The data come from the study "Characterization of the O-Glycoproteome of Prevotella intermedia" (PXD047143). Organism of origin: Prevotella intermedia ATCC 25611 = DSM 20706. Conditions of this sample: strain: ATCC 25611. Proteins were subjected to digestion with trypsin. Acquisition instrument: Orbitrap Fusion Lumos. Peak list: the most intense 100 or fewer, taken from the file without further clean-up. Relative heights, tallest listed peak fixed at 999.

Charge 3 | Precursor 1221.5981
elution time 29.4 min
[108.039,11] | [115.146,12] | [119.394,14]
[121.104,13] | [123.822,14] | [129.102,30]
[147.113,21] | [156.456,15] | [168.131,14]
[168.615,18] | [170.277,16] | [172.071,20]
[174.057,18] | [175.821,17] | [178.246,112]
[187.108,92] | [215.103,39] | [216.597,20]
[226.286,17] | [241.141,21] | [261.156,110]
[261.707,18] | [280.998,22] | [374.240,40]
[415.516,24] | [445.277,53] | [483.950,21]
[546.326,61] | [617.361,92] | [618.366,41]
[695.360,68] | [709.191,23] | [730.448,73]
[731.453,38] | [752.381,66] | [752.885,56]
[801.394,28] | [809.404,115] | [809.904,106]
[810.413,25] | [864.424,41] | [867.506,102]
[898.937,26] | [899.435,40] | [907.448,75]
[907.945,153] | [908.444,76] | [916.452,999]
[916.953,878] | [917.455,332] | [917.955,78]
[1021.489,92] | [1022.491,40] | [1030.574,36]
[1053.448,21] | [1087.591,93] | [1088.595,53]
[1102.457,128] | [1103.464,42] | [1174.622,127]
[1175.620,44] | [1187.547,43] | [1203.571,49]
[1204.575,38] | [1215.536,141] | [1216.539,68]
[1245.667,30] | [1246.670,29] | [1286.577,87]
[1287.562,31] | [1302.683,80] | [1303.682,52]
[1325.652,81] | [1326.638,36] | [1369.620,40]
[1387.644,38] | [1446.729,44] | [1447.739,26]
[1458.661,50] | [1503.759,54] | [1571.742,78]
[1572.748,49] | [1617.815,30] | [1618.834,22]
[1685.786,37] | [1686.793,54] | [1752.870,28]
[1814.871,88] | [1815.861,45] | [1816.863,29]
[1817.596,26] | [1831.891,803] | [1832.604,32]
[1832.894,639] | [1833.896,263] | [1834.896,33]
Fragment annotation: y_1 +K = 147.113, y_16^2+ = 916.452, b_14 = 1571.742, b_16 +FI = 1831.891, y_1-H2O = 129.102, y_16-H2O^2+ = 907.448, b_16-NH3 = 1814.871, y_16-H2O^2+ isotope = 907.945, y_16-H2O^2+ 2nd isotope = 908.444, y_16^2+ isotope = 916.953, y_16^2+ 2nd isotope = 917.455, y_16^2+ 3rd isotope = 917.955, b_14 isotope = 1572.748, b_16-NH3 isotope = 1815.861, b_16-NH3 2nd isotope = 1816.863, b_16 isotope = 1832.894, b_16 2nd isotope = 1833.896, b_16 3rd isotope = 1834.896
Suggested sequence: [Gln->pyro-Glu]-QSNSEYILLLNPDTFISENIIADALNFMDNHK
Probability correct: 35%
Lower-ranked matches: KLSEFTGMPFRASEDLVAATPDTTDLVNYSGAMK (prob. 5%)
Measured neutral mass: 3661.772 Da